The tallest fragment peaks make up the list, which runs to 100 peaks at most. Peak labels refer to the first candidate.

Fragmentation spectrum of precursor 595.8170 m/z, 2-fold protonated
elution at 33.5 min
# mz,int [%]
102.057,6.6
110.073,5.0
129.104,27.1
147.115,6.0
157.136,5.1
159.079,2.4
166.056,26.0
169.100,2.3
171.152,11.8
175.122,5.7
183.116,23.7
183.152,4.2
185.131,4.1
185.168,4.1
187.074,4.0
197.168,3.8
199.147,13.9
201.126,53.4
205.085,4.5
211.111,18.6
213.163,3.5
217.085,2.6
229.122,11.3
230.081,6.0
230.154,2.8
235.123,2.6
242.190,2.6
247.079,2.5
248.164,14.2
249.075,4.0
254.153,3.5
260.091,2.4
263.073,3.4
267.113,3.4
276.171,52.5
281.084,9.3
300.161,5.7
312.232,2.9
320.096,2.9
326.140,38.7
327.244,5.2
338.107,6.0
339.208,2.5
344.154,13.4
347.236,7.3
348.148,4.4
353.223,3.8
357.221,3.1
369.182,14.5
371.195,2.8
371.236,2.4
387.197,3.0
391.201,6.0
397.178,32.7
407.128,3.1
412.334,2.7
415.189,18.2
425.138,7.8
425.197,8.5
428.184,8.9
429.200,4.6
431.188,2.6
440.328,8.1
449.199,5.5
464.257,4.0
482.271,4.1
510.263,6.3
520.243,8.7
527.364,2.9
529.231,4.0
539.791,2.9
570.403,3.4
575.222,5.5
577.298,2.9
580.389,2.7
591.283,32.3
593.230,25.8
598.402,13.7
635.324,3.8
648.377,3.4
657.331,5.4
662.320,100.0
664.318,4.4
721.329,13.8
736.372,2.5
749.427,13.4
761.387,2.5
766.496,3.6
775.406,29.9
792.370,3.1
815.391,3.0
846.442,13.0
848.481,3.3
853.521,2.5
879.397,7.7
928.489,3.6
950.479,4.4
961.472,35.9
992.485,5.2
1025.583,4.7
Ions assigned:
129.104: y1-H2O
199.147: b2
721.329: y7
171.152: a2
879.397: y9
147.115: y1
657.331: y7-CH4SO
992.485: y10
928.489: y10-CH4SO
792.370: y8
312.232: b3
230.154: y2-CH4SO
Putative peptide: VVISAPASGDM(+15.99)K
Chance of being right: 90%
Also possible: none
PTMs: oxidation on M11; Elemental formula: C50H87N13O18S; Calculated mass: 1189.6013 Da; Precursor error: +15.3 ppm; Share of listed intensity explained: 11%; Cleavages seen: 5 of 11; Precursor neutral mass: 1189.619 Da; Order taken from the database: P6-M11
Likely co-fragmented peptide: EVDAIAAEDTR, charge 2, m/z 595.30; its peaks: y1 175.122, b2 229.122, y2 276.171, y3 391.201, b4 415.189, y4 520.243, y5 591.283, y6 662.320, y7 775.406, y8 846.442, y9 961.472

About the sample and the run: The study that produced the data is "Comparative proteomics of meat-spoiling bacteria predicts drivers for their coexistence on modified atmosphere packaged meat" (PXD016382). Sample conditions: material: bacterial cells; medium: meat simulation medium; time: exponential growth phase. The proteins had been digested by trypsin. Instrument and fragmentation method: Q Exactive HF-X, HCD.